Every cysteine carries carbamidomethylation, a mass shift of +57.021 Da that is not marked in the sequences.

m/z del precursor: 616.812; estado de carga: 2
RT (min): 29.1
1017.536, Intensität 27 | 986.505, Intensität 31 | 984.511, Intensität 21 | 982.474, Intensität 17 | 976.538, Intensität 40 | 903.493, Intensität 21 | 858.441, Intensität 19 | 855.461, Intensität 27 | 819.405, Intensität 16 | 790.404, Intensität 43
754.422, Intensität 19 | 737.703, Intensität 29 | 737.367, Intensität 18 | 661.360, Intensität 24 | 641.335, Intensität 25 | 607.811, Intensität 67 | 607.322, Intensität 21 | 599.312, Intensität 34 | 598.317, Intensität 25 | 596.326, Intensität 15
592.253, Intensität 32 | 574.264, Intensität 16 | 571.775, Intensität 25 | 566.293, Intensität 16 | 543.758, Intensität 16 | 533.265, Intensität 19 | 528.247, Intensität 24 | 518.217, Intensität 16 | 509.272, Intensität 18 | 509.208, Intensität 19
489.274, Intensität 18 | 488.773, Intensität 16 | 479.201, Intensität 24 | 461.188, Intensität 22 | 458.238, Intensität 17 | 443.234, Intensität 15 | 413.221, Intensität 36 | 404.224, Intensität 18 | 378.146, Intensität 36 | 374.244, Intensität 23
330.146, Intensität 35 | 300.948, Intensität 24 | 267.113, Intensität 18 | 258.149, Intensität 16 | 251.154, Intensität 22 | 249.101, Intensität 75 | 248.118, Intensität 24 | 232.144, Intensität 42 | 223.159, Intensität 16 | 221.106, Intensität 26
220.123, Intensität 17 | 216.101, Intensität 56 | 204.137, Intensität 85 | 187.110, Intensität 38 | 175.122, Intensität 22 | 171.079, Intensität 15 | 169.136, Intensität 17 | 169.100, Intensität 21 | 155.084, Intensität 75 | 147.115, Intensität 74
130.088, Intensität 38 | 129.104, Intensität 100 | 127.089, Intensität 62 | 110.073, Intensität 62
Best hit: TNNLEKEAEGK 90%
Molecular formula: C50H85N15O21
Calculated monoisotopic mass: 1231.6044 Da
Share of listed intensity explained: 35%
Backbone bonds with an ion: 8 of 10
Organism: Carnobacterium maltaromaticum
Precursor neutral mass: 1231.609 Da
Peptide ends: one end was not made by the enzyme
Residues whose order the peaks leave open: E7-E9
Ion assignments: y1-H2O = 129.104, y2 = 204.137, y1 = 147.115, precursor-H2O^2 = 607.811, b2 = 216.101, y7 = 790.404, y2-NH3 = 187.110, y1-NH3 = 130.088, b3 = 330.146, y9 = 1017.536, y6 = 661.360, y8 = 903.493, y5 = 533.265, y9^2 = 509.272, y10^2 = 566.293, b4 = 443.234

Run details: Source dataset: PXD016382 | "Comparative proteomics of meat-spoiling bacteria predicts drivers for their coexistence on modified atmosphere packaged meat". Experimental condition: material: bacterial cells; medium: meat simulation medium; time: exponential growth phase. Protease for the digest: trypsin. Instrument: Q Exactive HF-X, HCD.